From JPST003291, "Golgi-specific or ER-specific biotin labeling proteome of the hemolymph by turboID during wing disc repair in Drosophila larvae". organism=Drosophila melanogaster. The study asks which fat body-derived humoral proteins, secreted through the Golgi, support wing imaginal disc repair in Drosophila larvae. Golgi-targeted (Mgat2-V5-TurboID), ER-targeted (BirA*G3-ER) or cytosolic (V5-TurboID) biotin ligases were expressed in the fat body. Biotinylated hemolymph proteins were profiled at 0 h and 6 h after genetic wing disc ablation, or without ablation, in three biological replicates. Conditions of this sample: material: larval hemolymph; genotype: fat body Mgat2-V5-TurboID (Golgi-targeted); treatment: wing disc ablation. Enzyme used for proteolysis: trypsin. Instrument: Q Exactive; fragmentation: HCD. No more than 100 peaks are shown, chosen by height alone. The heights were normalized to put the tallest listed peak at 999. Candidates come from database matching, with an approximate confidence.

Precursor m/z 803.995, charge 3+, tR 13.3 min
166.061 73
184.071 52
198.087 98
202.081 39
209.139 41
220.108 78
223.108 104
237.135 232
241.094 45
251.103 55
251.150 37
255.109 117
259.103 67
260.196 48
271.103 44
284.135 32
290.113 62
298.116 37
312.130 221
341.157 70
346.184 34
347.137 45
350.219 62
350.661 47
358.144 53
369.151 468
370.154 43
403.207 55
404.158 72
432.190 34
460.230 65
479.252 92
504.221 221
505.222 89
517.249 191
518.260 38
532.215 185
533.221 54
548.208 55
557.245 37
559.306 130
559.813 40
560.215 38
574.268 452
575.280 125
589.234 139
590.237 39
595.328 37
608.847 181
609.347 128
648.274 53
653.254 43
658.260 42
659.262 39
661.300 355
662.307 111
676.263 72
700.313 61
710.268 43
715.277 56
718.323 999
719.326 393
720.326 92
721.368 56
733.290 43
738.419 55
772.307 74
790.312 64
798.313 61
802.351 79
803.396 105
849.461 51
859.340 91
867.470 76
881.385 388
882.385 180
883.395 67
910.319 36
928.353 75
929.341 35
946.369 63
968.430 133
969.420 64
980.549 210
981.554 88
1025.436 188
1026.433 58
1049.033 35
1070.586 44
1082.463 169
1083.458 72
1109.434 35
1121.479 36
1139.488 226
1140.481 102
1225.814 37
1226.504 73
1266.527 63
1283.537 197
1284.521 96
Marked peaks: y4 346.184, y5 +G 403.207, y6 +G 460.230, y7 +G 517.249, y8 +G 574.268, y9 +S 661.300, y10 +G 718.323, y11 +Y 881.385, y13 +GS 1025.436, y14 +G 1082.463, y15 +G 1139.488, y16 +S 1226.504, y17 +G 1283.537, b3 +(+26.02)-GGG 198.087, b4 +G 255.109, b5 +G 312.130, b6 +G 369.151, b7 +Y 532.215, b8 +G 589.234, b9 +S 676.263, b10 +G 733.290, b11 +G 790.312, y8-NH3 557.245, y10-H2O 700.313, y10-H2O²⁺ 350.661, y11-H2O²⁺ 432.190, y13-H2O²⁺ 504.221, y15-H2O 1121.479, b9-H2O 658.260, b10-H2O 715.277, b11-H2O 772.307, b12-H2O 859.340, b13-H2O 946.369, b14-H2O 1109.434, a5 284.135, a6 341.157, a9 648.274, prec-NH3³⁺ 798.313, int(GSG-H2O) 184.071, int(GSG) 202.081, int(SY-CO) 223.108, int(SY) 251.103, int(GSGG) 259.103, b6+i 370.154, b7+i 533.221, b8+i 590.237, y9+i 662.307, y10+i 719.326, y10+2i 720.326, y11+i 882.385, y11+2i 883.395, y13+i 1026.433, y14+i 1083.458, y15+i 1140.481
Top hit: (+26.02)-GGGGGGYGSGGSSYGSGGGSYGSGGGGGGGR (90%)
Theoretical neutral mass: 2408.9602 Da
Cleavages seen: 22 of 30
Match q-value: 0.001
Species: Homo sapiens
Measured neutral mass: 2408.963 Da